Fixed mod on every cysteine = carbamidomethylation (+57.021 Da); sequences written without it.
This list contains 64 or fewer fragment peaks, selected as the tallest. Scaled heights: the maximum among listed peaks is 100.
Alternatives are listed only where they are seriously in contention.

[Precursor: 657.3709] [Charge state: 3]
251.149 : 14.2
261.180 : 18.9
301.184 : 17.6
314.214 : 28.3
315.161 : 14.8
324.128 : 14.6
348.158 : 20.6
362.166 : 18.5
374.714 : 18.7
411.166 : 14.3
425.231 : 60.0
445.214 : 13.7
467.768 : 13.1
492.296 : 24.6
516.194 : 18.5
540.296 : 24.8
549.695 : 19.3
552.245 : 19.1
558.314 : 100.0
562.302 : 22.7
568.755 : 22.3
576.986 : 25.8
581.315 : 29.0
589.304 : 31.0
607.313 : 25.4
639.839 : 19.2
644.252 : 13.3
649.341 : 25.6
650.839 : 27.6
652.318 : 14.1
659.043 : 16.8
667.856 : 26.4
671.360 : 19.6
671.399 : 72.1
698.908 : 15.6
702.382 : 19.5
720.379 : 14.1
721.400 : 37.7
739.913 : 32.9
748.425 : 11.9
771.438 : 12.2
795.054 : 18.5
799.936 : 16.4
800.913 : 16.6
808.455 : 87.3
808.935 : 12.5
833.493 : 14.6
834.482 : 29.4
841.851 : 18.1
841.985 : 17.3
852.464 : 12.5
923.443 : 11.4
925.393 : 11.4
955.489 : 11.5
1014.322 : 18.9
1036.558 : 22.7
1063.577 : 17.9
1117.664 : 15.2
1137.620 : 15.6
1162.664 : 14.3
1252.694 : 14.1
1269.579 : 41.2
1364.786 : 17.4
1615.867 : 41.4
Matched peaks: 467.77 b9^2 | 492.30 b5 | 558.31 y4 | 576.99 y14^3 | 589.30 b6-H2O | 607.31 b6 | 671.40 y5 | 702.38 b7-H2O | 739.91 y12^2 | 771.44 b14-H2O^2 | 799.94 y13-NH3^2 | 808.46 y6 | 833.49 b8 | 1036.56 y8 | 1063.58 b10 | 1137.62 y9 | 1162.66 b11 | 1615.87 y13
Best candidate: GLALHDILTEVHLFVHR 99%
Molecular formula: C91H144N26O23; Mass error: +0.6 ppm; Share of listed intensity explained: 39%; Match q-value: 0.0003; Observed mass: 1969.091 Da; Order taken from the database: G1-A3, F14-R17

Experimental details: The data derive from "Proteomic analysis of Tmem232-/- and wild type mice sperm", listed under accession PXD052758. The sample analysed here came from Mus musculus. Sample conditions: material: sperm from caudal epididymis; time: 8 weeks old; multiplexed genotypes: Tmem232 knockout and wild type. The proteins underwent trypsin digestion. Spectra from timsTOF Pro. Where isotope peaks gave a fragment's charge, it was converted to its singly charged m/z.